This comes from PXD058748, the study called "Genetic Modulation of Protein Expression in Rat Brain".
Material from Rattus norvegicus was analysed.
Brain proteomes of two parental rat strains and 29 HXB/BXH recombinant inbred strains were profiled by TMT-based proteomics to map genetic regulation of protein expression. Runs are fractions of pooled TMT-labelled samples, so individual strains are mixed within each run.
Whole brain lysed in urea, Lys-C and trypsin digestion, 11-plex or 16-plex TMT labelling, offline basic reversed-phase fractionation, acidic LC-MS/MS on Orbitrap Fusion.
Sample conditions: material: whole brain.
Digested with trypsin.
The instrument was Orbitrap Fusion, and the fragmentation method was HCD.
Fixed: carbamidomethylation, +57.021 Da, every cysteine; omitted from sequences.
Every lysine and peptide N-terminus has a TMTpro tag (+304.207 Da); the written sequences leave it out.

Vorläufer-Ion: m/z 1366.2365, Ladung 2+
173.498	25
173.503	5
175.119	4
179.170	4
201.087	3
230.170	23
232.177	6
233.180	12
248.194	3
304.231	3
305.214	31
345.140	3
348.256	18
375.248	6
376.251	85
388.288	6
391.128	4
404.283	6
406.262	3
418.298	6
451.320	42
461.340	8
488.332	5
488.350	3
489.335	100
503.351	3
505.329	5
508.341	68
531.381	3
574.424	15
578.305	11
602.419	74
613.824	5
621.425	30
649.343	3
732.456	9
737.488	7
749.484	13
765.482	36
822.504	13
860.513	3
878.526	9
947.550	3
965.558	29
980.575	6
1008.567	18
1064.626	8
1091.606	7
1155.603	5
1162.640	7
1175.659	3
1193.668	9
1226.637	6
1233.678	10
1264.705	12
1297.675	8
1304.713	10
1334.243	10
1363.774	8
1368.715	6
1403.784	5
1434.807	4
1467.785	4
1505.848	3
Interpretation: ALIYGGEM(ox)AAAVAEVSEQLGK (probable)
Molecular formula: C108[13C]14H201N25[15N]4O38S
Calculated monoisotopic mass: 2730.4759 Da
Mass error: -6.4 ppm
Explained intensity: 83%
Backbone bonds with an ion: 19 of 20
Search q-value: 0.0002
Organism: Rattus norvegicus
Neutral mass: 2730.458 Da
Peak assignments: 201.087 -> int. AE; 305.214 -> cleaved tag; 345.140 -> int. SEQ; 348.256 -> a1; 376.251 -> b1; 391.128 -> int. GGEM(ox); 451.320 -> y1; 461.340 -> a2; 489.335 -> b2; 508.341 -> y2; 574.424 -> a3; 602.419 -> b3; 621.425 -> y3; 732.456 -> y4-NH3; 737.488 -> a4; 749.484 -> y4; 765.482 -> b4; 822.504 -> b5; 860.513 -> y5-H2O; 878.526 -> y5; 947.550 -> y6-H2O; 965.558 -> y6; 980.575 -> a7; 1008.567 -> b7; 1064.626 -> y7; 1091.606 -> b8-CH4SO; 1155.603 -> b8; 1162.640 -> b9-CH4SO; 1175.659 -> y8-H2O; 1193.668 -> y8; 1226.637 -> b9; 1233.678 -> b10-CH4SO; 1264.705 -> y9; 1297.675 -> b10; 1304.713 -> b11-CH4SO; 1334.243 -> parent-CH4SO++; 1363.774 -> y10; 1368.715 -> b11; 1403.784 -> b12-CH4SO; 1434.807 -> y11; 1467.785 -> b12; 1505.848 -> y12